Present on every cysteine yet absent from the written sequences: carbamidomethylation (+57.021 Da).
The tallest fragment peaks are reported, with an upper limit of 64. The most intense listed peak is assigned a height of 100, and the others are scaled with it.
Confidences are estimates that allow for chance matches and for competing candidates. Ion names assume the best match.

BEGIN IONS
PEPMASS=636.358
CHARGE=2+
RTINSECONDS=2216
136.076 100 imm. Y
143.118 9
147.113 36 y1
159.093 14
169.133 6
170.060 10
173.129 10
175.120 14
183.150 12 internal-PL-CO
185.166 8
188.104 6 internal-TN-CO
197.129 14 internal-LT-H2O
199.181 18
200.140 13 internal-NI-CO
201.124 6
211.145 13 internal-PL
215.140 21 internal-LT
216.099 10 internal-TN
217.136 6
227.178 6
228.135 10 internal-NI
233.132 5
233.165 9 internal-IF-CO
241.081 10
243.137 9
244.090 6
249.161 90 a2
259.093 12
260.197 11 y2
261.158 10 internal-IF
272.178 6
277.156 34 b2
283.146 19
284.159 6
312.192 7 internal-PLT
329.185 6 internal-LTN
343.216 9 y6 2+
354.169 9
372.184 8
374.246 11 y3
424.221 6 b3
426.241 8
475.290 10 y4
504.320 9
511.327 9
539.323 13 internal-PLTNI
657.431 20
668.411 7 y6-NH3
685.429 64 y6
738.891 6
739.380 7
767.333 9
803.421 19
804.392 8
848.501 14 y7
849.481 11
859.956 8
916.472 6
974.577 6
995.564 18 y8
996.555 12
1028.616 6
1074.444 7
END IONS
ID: YIFYPLTNIK - confident, 99%
Modified residues: none; Elemental formula: C64H94N12O15; Theoretical neutral mass: 1270.6962 Da; Bond coverage: 7 of 9; Order not shown by the fragments: Y1-I2, P5-L6

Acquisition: Cleavage enzyme: trypsin. Fragmentation was carried out by HCD.